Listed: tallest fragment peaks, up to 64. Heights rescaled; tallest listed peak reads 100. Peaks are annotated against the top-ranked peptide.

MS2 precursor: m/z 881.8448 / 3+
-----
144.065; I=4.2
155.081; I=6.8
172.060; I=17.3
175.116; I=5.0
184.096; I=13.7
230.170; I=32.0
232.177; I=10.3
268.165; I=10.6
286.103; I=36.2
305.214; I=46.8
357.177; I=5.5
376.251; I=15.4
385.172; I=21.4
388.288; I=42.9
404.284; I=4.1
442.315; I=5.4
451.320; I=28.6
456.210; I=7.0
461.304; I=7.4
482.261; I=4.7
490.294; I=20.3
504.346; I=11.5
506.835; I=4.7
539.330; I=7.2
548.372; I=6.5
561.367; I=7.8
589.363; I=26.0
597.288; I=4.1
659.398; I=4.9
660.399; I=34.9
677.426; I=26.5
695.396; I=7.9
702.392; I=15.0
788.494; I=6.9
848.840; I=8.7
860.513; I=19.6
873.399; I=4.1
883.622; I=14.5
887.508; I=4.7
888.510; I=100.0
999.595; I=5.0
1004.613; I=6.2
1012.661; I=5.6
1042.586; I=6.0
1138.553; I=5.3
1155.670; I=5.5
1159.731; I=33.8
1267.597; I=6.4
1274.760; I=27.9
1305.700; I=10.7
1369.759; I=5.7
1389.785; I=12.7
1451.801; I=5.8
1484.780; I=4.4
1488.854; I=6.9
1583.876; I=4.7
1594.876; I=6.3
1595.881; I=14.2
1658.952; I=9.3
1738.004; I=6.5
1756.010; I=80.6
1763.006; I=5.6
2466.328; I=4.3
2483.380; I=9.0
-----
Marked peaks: y1 +K(+304.21) = 451.320 | y2 +K(+304.21) = 883.622 | y2^2+ = 442.315 | y3 +E = 1012.661 | y3^2+ = 506.835 | y4 +F = 1159.731 | y5 +D = 1274.760 | y6 +D = 1389.785 | y6^2+ = 695.396 | y7 +V = 1488.854 | y9 +GL = 1658.952 | y10 +P = 1756.010 | b1 +(+304.21)-A = 376.251 | b2 +N = 490.294 | b3 +V = 589.363 | b4 +A = 660.399 | b5 +K(+100.02) = 888.510 | b7 +PG = 1042.586 | b8 +L = 1155.670 | b10 +VD = 1369.759 | b11 +D = 1484.780 | y10-18 = 1738.004 | a3 = 561.367 | a5 = 860.513 | int. PG = 155.081 | int. PGL = 268.165 | int. PGLVD = 482.261 | int. PGLVDD = 597.288 | whole tag = 305.214
ID: (+304.21)-ANVAK(+100.02)PGLVDDFEK(+304.21)K(+304.21)
Assignment confidence: high, 90%
Chemical formula: C101[13C]21H198N22[15N]6O35
Calculated monoisotopic mass: 2642.5101 Da
Mass error: +0.9 ppm
Explained intensity: 59%
Cleavages seen: 14 of 14
Protein: ATP synthase peripheral stalk subunit d, mitochondrial (Atp5pd, Q9DCX2)
Protein positions: 59-73
Protein's organism: Mus musculus
Precursor neutral mass: 2642.513 Da

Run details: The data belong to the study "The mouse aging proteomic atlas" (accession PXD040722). The biological material was derived from Mus musculus. Experimental condition: strain: C57BL/6J; genotype: wild type; mixed in run: ages 6, 15, 24 and 30 months. Cleavage enzyme: trypsin. Spectra from Orbitrap Fusion Lumos.